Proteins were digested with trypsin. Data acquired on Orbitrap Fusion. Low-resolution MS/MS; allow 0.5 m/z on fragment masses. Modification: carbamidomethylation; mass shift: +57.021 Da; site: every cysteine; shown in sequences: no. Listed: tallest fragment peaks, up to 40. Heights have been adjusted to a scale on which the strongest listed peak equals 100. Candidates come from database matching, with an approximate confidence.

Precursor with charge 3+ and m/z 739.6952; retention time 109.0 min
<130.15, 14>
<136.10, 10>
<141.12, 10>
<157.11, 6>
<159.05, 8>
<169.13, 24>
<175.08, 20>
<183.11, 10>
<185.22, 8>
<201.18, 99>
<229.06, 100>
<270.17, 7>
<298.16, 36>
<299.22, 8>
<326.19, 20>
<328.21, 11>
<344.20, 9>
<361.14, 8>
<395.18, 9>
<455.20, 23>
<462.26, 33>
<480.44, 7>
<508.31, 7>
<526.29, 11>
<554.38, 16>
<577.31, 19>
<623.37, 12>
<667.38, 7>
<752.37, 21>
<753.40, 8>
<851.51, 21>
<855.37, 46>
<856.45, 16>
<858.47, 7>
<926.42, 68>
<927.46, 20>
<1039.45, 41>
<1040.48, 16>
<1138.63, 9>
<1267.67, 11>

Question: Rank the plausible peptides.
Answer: DLVPAEPLDEVLADYDTWR - confident

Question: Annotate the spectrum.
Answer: [(136.10, "immonium Y"), (157.11, "y1-H2O"), (159.05, "immonium W"), (175.08, "y1"), (201.18, "a2"), (229.06, "b2"), (328.21, "b3"), (344.20, "y2-NH3"), (361.14, "y2"), (462.26, "y3"), (577.31, "y4"), (855.37, "y6"), (856.45, "y6 M+1"), (926.42, "y7"), (927.46, "y7 M+1"), (1039.45, "y8"), (1040.48, "y8 M+1"), (1138.63, "y9"), (1267.67, "y10")]

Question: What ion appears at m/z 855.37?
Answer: The signal at m/z 855.37 corresponds to y6, namely the last 6 residues (DYDTWR), charge 1+.